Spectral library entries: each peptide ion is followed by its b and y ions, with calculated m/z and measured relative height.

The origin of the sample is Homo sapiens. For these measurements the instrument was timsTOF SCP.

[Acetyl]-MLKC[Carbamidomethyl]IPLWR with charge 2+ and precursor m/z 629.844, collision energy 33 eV
474.282,0.849 "y3"
571.335,1.000 "y4"
684.419,0.415 "y5"
688.352,0.943 "b5"
844.450,0.490 "y6"
972.545,0.415 "y7"

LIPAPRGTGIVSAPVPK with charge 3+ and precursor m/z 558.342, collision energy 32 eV
227.175,0.606 "b2"
244.166,1.000 "y2"
343.234,0.298 "y3"
349.216,0.827 "y7^2+"
440.287,0.596 "y4"
492.318,0.683 "b5"
511.324,0.779 "y5"
598.356,0.894 "y6"
639.880,0.654 "y13^2+"
675.399,0.375 "y14^2+"
697.424,0.654 "y7"
723.925,0.789 "y15^2+"
780.467,0.461 "y16^2+"
863.510,0.490 "b9"
867.530,0.567 "y9"

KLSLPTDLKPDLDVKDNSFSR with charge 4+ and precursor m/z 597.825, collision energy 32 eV
262.151,0.613 "y2"
409.219,0.462 "y3"
427.212,0.739 "y7^2+"
476.746,0.563 "y8^2+"
496.251,0.521 "y4"
534.259,0.487 "y9^2+"
539.355,0.361 "b5"
590.801,0.639 "y10^2+"
610.294,0.782 "y5"
648.315,0.580 "y11^2+"
661.390,0.807 "b12^2+"
696.841,1.000 "y12^2+"
725.321,0.580 "y6"
755.430,0.420 "b7"
760.889,0.555 "y13^2+"
768.438,0.571 "b14^2+"
817.431,0.386 "y14^2+"
832.485,0.622 "b15^2+"
853.416,0.428 "y7"
868.514,0.344 "b8"
874.944,0.655 "y15^2+"
952.485,0.563 "y8"
1180.596,0.076 "y10"

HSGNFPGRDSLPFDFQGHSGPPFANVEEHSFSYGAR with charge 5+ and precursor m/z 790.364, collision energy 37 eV
396.163,0.303 "b4"
462.720,0.441 "y8^2+"
466.241,0.290 "y4"
527.241,0.662 "y9^2+"
543.231,0.200 "b5"
553.273,0.076 "y5"
584.778,1.000 "b11^2+"
641.297,0.234 "y11^2+"
697.305,0.559 "b7"
700.341,0.200 "y6"
733.837,0.448 "y13^2+"
764.352,0.483 "b14^2+"
787.373,0.276 "y7"
904.424,0.510 "y16^2+"
930.427,0.131 "b17^2+"
1053.475,0.186 "y9"
1168.549,0.083 "b11"
1182.517,0.152 "y10"

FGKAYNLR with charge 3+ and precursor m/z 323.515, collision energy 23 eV
288.203,0.667 "y2"
333.192,0.811 "b3"
402.246,0.261 "y3"
404.229,0.342 "b4"
565.309,0.585 "y4"
636.346,1.000 "y5"